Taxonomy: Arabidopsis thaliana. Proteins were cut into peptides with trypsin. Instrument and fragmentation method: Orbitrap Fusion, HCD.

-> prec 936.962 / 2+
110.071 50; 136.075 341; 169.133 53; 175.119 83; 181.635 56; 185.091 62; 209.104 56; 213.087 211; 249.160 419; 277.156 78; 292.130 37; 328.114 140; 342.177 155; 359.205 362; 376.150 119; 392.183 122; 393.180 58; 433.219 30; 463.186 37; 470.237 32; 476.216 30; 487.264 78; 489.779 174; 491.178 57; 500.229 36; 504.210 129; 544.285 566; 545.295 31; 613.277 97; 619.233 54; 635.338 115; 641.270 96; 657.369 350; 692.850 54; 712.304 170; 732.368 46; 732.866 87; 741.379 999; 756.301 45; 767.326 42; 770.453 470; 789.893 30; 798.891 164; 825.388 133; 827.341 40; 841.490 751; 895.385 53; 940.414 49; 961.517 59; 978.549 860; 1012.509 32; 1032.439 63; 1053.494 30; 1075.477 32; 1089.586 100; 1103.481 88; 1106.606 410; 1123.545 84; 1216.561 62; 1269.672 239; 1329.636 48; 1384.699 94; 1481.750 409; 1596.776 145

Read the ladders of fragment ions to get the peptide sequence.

The precursor m/z of 936.962 at charge 2+ translates to a neutral mass of 1871.909 Da.

y series (read from the C-terminus; start 19.018, water plus a proton):
y1 175.119: +156.101 = R
y3 359.205: +184.086 = a mass that would fit P + S
y4 487.264: +128.059 = Q
y5 544.285: +57.021 = G
y6 657.369: +113.084 = L/I
y7 770.453: +113.084 = L/I
y8 841.490: +71.037 = A
y9 978.549: +137.059 = H
y10 1106.606: +128.057 = Q
y11 1269.672: +163.066 = Y
y12 1384.699: +115.027 = D
y13 1481.750: +97.051 = P
y14 1596.776: +115.026 = D
Gap from the last y ion to MH+: 276.14 = a mass that would fit L/I + Y

Reading the b ions from the N-terminus, with a proton (1.007) as the start:
b2 277.156: +276.149 = a mass that would fit L/I + Y
b3 392.183: +115.027 = D
b? 767.326: +375.143 = an unassigned stretch
b? 895.385: +128.059 = Q
b? 1032.439: +137.054 = H
b? 1103.481: +71.042 = A
b? 1216.561: +113.080 = L/I

Sequence with mass gaps: [gap 276.149]DPDYQHALLGQ[gap 184.086]R. L = Leu or Ile.

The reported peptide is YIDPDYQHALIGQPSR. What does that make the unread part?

Gap 276.149 -> YI (276.147)
Gap 184.086 -> PS (184.085)
The whole peptide comes to 1871.917 Da, against 1871.909 measured.

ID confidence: 0.99
Peak annotations: 110.071 = Imm-H; 136.075 = Imm-Y; 175.119 = y1+; 185.091 = internal PS; 209.104 = internal HA; 213.087 = internal DP; 249.160 = a2+; 277.156 = b2+; 292.130 = internal YQ; 328.114 = internal DPD; 342.177 = y3-NH3+; 359.205 = y3+; 376.150 = internal PDY; 392.183 = b3+; 470.237 = y4-NH3+; 487.264 = y4+; 489.779 = y9++; 491.178 = internal DPDY; 500.229 = internal YQHA; 504.210 = internal PDYQ; 544.285 = y5+; 545.295 = y10-NH3++; 635.338 = y11++; 641.270 = internal PDYQH; 657.369 = y6+; 692.850 = y12++; 712.304 = internal PDYQHA; 732.368 = y13-H2O++; 732.866 = y13-NH3++; 741.379 = y13++; 767.326 = b6+; 770.453 = y7+; 789.893 = y14-H2O++; 798.891 = y14++; 841.490 = y8+; 895.385 = b7+; 961.517 = y9-NH3+; 978.549 = y9+; 1032.439 = b8+; 1089.586 = y10-NH3+; 1103.481 = b9+; 1106.606 = y10+; 1216.561 = b10+; 1269.672 = y11+; 1384.699 = y12+; 1481.750 = y13+; 1596.776 = y14+